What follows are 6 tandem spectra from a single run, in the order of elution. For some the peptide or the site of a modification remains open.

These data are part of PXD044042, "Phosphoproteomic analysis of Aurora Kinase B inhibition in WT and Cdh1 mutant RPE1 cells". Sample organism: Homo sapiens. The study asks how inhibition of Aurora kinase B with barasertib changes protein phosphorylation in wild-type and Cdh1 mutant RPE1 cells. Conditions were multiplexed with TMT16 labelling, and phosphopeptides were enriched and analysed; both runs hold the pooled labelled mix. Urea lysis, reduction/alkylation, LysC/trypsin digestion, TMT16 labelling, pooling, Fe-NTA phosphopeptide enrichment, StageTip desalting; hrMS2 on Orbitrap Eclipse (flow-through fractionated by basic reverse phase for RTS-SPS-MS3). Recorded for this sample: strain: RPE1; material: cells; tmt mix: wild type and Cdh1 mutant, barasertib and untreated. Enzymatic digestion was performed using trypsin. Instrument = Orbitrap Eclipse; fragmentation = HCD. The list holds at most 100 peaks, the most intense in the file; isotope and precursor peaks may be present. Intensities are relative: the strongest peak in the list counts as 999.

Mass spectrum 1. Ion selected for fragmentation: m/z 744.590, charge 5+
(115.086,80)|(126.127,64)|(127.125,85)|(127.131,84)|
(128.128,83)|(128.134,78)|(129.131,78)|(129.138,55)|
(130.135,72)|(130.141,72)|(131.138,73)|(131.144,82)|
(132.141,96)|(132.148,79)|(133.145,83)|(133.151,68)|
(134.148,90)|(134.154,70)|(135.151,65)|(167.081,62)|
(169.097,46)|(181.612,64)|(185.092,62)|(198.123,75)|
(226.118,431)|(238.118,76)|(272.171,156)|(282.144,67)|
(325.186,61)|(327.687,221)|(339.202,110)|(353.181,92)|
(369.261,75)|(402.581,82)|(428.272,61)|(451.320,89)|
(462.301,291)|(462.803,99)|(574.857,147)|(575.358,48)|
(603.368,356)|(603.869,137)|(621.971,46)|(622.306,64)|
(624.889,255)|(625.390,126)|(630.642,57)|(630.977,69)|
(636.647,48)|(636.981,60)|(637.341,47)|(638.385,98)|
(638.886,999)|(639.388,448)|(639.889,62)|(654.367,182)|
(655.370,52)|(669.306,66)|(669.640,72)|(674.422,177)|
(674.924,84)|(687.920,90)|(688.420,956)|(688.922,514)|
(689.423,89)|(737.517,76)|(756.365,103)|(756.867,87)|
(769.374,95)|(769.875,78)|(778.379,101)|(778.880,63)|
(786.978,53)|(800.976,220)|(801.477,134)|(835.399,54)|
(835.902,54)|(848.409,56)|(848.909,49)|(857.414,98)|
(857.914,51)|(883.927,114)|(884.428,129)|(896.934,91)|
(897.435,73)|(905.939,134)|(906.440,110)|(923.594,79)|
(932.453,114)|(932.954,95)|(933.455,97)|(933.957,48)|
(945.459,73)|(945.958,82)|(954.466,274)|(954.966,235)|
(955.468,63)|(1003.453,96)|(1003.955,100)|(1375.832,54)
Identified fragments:
mz,ion
272.171,y2
428.272,y3
654.367,y5
327.687,y5++
1003.453,y18++
669.306,y18+++
737.517,b1
369.261,b1++
923.594,b2
462.301,b2++
574.857,b4++
603.368,b5++
638.886,b6++
1375.832,b7
688.420,b7++
800.976,b9++
637.341,y5-NH3
778.379,y14-H3PO4++
857.414,y16-H3PO4++
905.939,y17-H3PO4++
954.466,y18-H3PO4++
167.081,PS-H2O internal
169.097,AP internal
185.092,PS internal
198.123,PQ-CO internal
226.118,PQ internal
282.144,PPS internal
325.186,VPQ internal
339.202,PQL internal
353.181,PPSA internal
126.127,reporter
127.125,reporter
127.131,reporter
128.128,reporter
128.134,reporter
129.131,reporter
129.138,reporter
130.135,reporter
130.141,reporter
131.138,reporter
131.144,reporter
132.141,reporter
132.148,reporter
133.145,reporter
133.151,reporter
134.148,reporter
134.154,reporter
135.151,reporter
462.803,b2++ iso1
575.358,b4++ iso1
603.869,b5++ iso1
639.388,b6++ iso1
639.889,b6++ iso2
655.370,y5 iso1
669.640,y18+++ iso1
688.922,b7++ iso1
689.423,b7++ iso2
778.880,y14-H3PO4++ iso1
801.477,b9++ iso1
857.914,y16-H3PO4++ iso1
906.440,y17-H3PO4++ iso1
954.966,y18-H3PO4++ iso1
955.468,y18-H3PO4++ iso2
1003.955,y18++ iso1
Best match: (+304.21)-K(+304.21)WPQGAVPQLPPSAPATSEMTTT(+79.97)PERPR
P(correct): 90%

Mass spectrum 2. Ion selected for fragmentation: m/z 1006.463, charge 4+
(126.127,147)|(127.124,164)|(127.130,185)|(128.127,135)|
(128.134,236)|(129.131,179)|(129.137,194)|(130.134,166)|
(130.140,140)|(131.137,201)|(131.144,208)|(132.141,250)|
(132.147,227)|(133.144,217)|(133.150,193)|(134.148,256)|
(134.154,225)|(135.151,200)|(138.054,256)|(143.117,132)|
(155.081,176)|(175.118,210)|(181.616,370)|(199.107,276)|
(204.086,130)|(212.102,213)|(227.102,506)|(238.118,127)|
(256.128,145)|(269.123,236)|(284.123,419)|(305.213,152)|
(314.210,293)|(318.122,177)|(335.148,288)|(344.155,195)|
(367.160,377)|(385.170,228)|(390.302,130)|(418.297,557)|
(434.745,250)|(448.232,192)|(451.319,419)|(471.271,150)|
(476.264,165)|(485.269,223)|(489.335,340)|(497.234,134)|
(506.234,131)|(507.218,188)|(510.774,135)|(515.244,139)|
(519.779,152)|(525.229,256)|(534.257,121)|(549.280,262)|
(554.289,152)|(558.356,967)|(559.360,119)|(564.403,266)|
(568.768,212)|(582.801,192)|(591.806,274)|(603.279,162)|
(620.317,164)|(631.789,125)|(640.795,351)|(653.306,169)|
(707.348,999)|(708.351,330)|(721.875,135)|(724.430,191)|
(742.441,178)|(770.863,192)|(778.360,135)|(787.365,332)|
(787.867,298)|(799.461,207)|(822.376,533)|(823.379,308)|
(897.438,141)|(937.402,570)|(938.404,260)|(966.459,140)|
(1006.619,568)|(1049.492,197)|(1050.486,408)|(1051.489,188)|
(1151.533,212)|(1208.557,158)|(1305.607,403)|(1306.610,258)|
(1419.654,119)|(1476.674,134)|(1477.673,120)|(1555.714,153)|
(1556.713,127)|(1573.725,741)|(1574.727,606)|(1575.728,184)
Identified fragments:
mz,ion
175.118,y1
335.148,y2
448.232,y3
549.280,y4
620.317,y5
707.348,y6
822.376,y7
937.402,y8
1050.486,y9
1151.533,y10
1208.557,y11
1305.607,y12
653.306,y12++
1419.654,y14
1476.674,y15
1573.725,y16
787.365,y16++
418.297,b1
489.335,b2
897.438,b6
318.122,y2-NH3
1555.714,y16-H2O
778.360,y16-H2O++
558.356,b3-H3PO4
742.441,b5-H3PO4
799.461,b6-H3PO4
966.459,b7-H3PO4
390.302,a1
155.081,PG internal
199.107,PE-CO internal
212.102,PGG internal
227.102,PE internal
238.118,SAP-H2O internal
256.128,SAP internal
269.123,PGGG internal
284.123,PEG internal
385.170,PEGT internal
305.213,intact tag
126.127,reporter
127.124,reporter
127.130,reporter
128.127,reporter
128.134,reporter
129.131,reporter
129.137,reporter
130.134,reporter
130.140,reporter
131.137,reporter
131.144,reporter
132.141,reporter
132.147,reporter
133.144,reporter
133.150,reporter
134.148,reporter
134.154,reporter
135.151,reporter
559.360,b3-H3PO4 iso1
708.351,y6 iso1
787.867,y16++ iso1
823.379,y7 iso1
938.404,y8 iso1
1051.489,y9 iso1
1306.610,y12 iso1
1477.673,y15 iso1
1556.713,y16-H2O iso1
1574.727,y16 iso1
1575.728,y16 iso2
Best match: (+304.21)-LAS(+79.97)PSGS(+79.97)TSSGLEVVAPEGTSAPGGGPGTLDDSATIC(+57.02)R
P(correct): 55%
Runners-up: (+304.21)-LASPS(+79.97)GS(+79.97)TSSGLEVVAPEGTSAPGGGPGTLDDSATIC(+57.02)R (20%); (+304.21)-LAS(+79.97)PSGST(+79.97)SSGLEVVAPEGTSAPGGGPGTLDDSATIC(+57.02)R (5%); another sequence or form (20%)
These differ only in where the modification sits.

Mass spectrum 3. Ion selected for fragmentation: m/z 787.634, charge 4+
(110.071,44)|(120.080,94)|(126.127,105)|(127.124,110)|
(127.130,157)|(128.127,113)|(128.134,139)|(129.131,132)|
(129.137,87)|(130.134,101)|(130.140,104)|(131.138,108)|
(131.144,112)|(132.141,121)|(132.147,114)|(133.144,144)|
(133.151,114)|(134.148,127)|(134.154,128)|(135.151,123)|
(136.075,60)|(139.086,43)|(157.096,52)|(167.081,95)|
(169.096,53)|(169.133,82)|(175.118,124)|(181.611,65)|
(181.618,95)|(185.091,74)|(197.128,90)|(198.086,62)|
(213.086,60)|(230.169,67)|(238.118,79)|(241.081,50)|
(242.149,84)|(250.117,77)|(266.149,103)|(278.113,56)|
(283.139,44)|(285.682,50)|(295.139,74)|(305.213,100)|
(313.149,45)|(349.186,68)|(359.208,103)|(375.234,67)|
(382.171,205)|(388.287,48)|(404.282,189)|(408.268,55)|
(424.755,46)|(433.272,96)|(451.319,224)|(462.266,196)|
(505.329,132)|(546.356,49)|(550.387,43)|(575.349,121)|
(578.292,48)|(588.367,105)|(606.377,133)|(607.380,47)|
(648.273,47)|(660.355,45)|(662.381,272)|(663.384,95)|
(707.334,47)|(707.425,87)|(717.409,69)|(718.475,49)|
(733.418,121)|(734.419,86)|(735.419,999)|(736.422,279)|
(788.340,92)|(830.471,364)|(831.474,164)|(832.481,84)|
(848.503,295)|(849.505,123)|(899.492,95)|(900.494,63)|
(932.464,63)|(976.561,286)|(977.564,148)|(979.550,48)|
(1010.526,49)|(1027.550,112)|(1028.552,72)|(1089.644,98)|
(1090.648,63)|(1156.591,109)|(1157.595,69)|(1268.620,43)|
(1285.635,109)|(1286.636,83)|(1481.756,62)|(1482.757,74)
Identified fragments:
mz,ion
175.118,y1
375.234,y3
462.266,y4
575.349,y5
662.381,y6
733.418,y7
830.471,y8
404.282,b1
505.329,b2
606.377,b3
735.419,b4
848.503,b5
976.561,b6
1089.644,b7
899.492,y9-H3PO4
1027.550,y10-H3PO4
1156.591,y11-H3PO4
1285.635,y12-H3PO4
1481.756,y14-H3PO4
588.367,b3-H2O
717.409,b4-H2O
707.425,a4
157.096,PS-CO internal
167.081,PS-H2O internal
169.096,PA internal
169.133,PV-CO internal
185.091,PS internal
197.128,PV internal
242.149,IQ internal
295.139,PSQ-H2O internal
313.149,PSQ internal
305.213,intact tag
126.127,reporter
127.124,reporter
127.130,reporter
128.127,reporter
128.134,reporter
129.131,reporter
129.137,reporter
130.134,reporter
130.140,reporter
131.138,reporter
131.144,reporter
132.141,reporter
132.147,reporter
133.144,reporter
133.151,reporter
134.148,reporter
134.154,reporter
135.151,reporter
607.380,b3 iso1
663.384,y6 iso1
734.419,y7 iso1
736.422,b4 iso1
831.474,y8 iso1
832.481,y8 iso2
849.505,b5 iso1
900.494,y9-H3PO4 iso1
977.564,b6 iso1
1028.552,y10-H3PO4 iso1
1090.648,b7 iso1
1157.595,y11-H3PO4 iso1
1286.636,y12-H3PO4 iso1
1482.757,y14-H3PO4 iso1
Best match: (+304.21)-VTTEIQLPSQS(+79.97)PVEEQS(+79.97)PASLSSLR
P(correct): 95%

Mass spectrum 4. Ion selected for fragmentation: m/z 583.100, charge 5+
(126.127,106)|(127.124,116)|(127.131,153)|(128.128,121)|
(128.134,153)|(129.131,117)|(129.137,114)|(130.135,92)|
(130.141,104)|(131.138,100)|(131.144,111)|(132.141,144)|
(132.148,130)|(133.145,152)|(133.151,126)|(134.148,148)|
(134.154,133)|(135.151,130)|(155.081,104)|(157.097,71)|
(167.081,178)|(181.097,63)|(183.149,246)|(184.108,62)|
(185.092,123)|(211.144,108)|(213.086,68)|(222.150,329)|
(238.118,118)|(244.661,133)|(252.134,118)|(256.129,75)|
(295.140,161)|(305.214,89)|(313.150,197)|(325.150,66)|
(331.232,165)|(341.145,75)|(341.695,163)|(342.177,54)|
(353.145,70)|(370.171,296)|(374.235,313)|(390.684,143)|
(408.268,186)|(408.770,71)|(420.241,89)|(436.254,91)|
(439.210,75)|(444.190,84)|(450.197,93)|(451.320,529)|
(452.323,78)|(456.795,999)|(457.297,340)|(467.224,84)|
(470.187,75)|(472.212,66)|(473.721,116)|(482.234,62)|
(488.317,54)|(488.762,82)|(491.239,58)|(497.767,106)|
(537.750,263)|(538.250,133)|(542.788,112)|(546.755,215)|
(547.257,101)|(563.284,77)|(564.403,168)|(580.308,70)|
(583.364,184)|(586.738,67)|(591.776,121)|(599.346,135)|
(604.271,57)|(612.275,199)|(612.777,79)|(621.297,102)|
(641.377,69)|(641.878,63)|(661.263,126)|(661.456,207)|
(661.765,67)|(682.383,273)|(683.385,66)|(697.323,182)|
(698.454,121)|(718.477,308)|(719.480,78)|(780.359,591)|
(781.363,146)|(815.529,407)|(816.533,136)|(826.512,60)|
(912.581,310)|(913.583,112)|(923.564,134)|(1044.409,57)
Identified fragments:
mz,ion
451.320,y1
564.403,y2
661.456,y3
331.232,y3++
718.477,y4
815.529,y5
408.268,y5++
912.581,y6
456.795,y6++
641.377,y10++
472.212,b1
697.323,b3
599.346,b3-H3PO4
780.359,b4-H3PO4
1044.409,b6-H2O
238.118,PSA-H2O internal
252.134,PPG internal
256.129,PSA internal
295.140,PSQ-H2O internal
313.150,PSQ internal
370.171,PSAN internal
444.190,PSQM internal
467.224,PSANP internal
580.308,PLPSAN internal
305.214,intact tag
126.127,reporter
127.124,reporter
127.131,reporter
128.128,reporter
128.134,reporter
129.131,reporter
129.137,reporter
130.135,reporter
130.141,reporter
131.138,reporter
131.144,reporter
132.141,reporter
132.148,reporter
133.145,reporter
133.151,reporter
134.148,reporter
134.154,reporter
135.151,reporter
408.770,y5++ iso1
452.323,y1 iso1
457.297,y6++ iso1
641.878,y10++ iso1
719.480,y4 iso1
781.363,b4-H3PO4 iso1
816.533,y5 iso1
913.583,y6 iso1
Best match: (+304.21)-S(+79.97)PQT(+79.97)PSQMVPLPSANPPGPLK(+304.21)
P(correct): 99%

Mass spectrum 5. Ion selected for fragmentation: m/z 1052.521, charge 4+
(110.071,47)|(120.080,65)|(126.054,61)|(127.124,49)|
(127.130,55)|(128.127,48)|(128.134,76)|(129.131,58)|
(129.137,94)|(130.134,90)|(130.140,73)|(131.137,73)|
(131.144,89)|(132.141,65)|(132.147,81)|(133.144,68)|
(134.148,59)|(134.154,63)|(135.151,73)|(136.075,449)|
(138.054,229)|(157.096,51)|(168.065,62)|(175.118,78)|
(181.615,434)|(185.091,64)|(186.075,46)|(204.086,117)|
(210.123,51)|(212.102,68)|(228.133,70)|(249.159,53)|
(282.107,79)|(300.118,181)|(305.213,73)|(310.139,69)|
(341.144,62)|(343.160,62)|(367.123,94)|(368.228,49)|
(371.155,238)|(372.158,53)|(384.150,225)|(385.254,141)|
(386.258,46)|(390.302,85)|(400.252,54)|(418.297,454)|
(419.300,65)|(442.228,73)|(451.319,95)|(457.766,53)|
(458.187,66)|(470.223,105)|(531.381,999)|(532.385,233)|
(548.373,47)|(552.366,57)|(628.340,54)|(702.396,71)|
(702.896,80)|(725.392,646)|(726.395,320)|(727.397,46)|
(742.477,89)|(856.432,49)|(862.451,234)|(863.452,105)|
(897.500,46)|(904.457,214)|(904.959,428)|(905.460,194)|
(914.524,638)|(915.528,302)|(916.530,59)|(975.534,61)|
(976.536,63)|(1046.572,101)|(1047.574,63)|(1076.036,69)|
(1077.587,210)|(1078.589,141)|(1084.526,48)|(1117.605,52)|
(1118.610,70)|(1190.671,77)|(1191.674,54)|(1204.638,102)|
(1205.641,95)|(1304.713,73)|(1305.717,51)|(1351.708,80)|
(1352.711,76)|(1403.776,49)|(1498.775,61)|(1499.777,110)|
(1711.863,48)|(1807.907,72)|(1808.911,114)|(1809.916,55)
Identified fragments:
mz,ion
175.118,y1
385.254,y3
628.340,y6
725.392,y7
862.451,y8
975.534,y9
1046.572,y10
1117.605,y11
1204.638,y12
1351.708,y13
1498.775,y14
1807.907,y17
904.457,y17++
418.297,b1
531.381,b2
742.477,b4
914.524,b6
1077.587,b7
1190.671,b8
1304.713,b9
1403.776,b10
368.228,y3-NH3
897.500,b6-NH3
390.302,a1
157.096,PS-CO internal
185.091,PS internal
212.102,PN internal
228.133,LN internal
282.107,PSD-H2O internal
300.118,PSD internal
310.139,PPD internal
341.144,PGGE internal
371.155,PSDA internal
384.150,PNGD internal
470.223,PSDAV internal
110.071,imm H
120.080,imm F
136.075,imm Y
305.213,intact tag
127.124,reporter
127.130,reporter
128.127,reporter
128.134,reporter
129.131,reporter
129.137,reporter
130.134,reporter
130.140,reporter
131.137,reporter
131.144,reporter
132.141,reporter
132.147,reporter
133.144,reporter
134.148,reporter
134.154,reporter
135.151,reporter
372.158,PSDA internal iso1
386.258,y3 iso1
419.300,b1 iso1
532.385,b2 iso1
726.395,y7 iso1
727.397,y7 iso2
863.452,y8 iso1
904.959,y17++ iso1
905.460,y17++ iso2
915.528,b6 iso1
916.530,b6 iso2
976.536,y9 iso1
1047.574,y10 iso1
1078.589,b7 iso1
1118.610,y11 iso1
1191.674,b8 iso1
1205.641,y12 iso1
1305.717,b9 iso1
1352.711,y13 iso1
1499.777,y14 iso1
1808.911,y17 iso1
1809.916,y17 iso2
Best match: (+304.21)-LLPNGDYLNVS(+79.97)PSDAVTTGTPPDFFSAALHPGGEPLR
P(correct): 55%
Runners-up: (+304.21)-LLPNGDYLNVSPSDAVTTGT(+79.97)PPDFFSAALHPGGEPLR (15%); (+304.21)-LLPNGDYLNVSPS(+79.97)DAVTTGTPPDFFSAALHPGGEPLR (15%); (+304.21)-LLPNGDYLNVSPSDAVT(+79.97)TGTPPDFFSAALHPGGEPLR (5%)
These differ only in where the modification sits.

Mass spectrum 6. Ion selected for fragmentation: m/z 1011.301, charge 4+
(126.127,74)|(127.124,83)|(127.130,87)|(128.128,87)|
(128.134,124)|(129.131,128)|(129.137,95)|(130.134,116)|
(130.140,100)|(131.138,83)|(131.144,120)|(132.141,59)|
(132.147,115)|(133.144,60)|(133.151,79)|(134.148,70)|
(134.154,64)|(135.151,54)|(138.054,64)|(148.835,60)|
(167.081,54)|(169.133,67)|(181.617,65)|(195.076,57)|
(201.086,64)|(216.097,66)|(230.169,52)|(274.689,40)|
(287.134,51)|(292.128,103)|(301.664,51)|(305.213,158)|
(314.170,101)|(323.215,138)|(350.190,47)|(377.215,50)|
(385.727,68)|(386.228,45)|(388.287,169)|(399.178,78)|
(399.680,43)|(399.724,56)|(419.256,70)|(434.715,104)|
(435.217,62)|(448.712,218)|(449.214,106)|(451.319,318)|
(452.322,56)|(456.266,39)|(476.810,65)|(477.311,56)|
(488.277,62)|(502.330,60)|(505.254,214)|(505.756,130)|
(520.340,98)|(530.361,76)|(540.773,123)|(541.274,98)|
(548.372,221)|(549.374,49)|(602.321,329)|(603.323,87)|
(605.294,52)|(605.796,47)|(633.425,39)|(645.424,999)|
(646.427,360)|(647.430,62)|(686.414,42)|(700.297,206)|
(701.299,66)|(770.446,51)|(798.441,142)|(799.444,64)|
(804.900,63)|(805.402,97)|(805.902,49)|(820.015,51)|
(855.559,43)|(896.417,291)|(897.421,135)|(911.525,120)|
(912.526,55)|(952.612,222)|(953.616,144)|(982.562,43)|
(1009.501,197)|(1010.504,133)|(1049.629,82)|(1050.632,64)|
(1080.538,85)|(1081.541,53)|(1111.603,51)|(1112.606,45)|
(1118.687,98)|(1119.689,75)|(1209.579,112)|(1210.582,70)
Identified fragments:
mz,ion
451.319,y1
548.372,y2
274.689,y2++
645.424,y3
323.215,y3++
855.559,y5
952.612,y6
476.810,y6++
419.256,b1
700.297,b3
896.417,b5
1009.501,b6
1080.538,b7
1209.579,b8
530.361,y2-H2O
1118.687,y8-H3PO4
488.277,b2-H3PO4
602.321,b3-H3PO4
798.441,b5-H3PO4
911.525,b6-H3PO4
982.562,b7-H3PO4
1111.603,b8-H3PO4
201.086,AE internal
216.097,SQ internal
287.134,SQA internal
314.170,IAE internal
502.330,SK(+304.21)-H2O internal
520.340,SK(+304.21) internal
633.425,LSK(+304.21) internal
305.213,intact tag
126.127,reporter
127.124,reporter
127.130,reporter
128.128,reporter
128.134,reporter
129.131,reporter
129.137,reporter
130.134,reporter
130.140,reporter
131.138,reporter
131.144,reporter
132.141,reporter
132.147,reporter
133.144,reporter
133.151,reporter
134.148,reporter
134.154,reporter
135.151,reporter
452.322,y1 iso1
477.311,y6++ iso1
549.374,y2 iso1
603.323,b3-H3PO4 iso1
646.427,y3 iso1
647.430,y3 iso2
701.299,b3 iso1
799.444,b5-H3PO4 iso1
897.421,b5 iso1
912.526,b6-H3PO4 iso1
953.616,y6 iso1
1010.504,b6 iso1
1081.541,b7 iso1
1112.606,b8-H3PO4 iso1
1119.689,y8-H3PO4 iso1
1210.582,b8 iso1
Best match: (+304.21)-NS(+79.97)NPVIAELSQAINSGTLLSK(+304.21)PS(+79.97)PPLPPK(+304.21)
P(correct): 90%
Runners-up: (+304.21)-NS(+79.97)NPVIAELSQAINSGTLLS(+79.97)K(+304.21)PSPPLPPK(+304.21) (5%)
These differ only in where the modification sits.